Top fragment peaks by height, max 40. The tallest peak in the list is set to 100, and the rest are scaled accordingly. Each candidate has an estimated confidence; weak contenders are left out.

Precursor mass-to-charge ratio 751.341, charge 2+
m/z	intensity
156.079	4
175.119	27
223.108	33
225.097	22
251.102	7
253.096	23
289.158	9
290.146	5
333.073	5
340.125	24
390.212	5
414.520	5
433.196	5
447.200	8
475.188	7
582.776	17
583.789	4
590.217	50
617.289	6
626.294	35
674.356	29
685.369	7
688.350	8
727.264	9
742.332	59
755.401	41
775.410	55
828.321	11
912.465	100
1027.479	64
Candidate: SYSHDHTGNLTNR (confident, 99%)
Elemental formula: C61H92N22O23
Matched intensity: 83%
Bonds covered: 9 of 12
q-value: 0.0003
Measured neutral mass: 1500.667 Da
Residues the ladder does not order: S1-Y2, G8-L10
Labelled peaks: 175.119 (y1); 289.158 (y2); 390.212 (y3); 674.356 (y6); 775.410 (y7); 912.465 (y8); 1027.479 (y9); 582.776 (y10^2+); 626.294 (y11^2+); 251.102 (b2); 475.188 (b4); 590.217 (b5); 828.321 (b7); 617.289 (y11-18^2+); 223.108 (a2); 447.200 (a4); 742.332 (precursor-18^2+); 225.097 (internal-SH); 340.125 (internal-SHD)

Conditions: Biological source: Arabidopsis thaliana. Digestion was done with trypsin.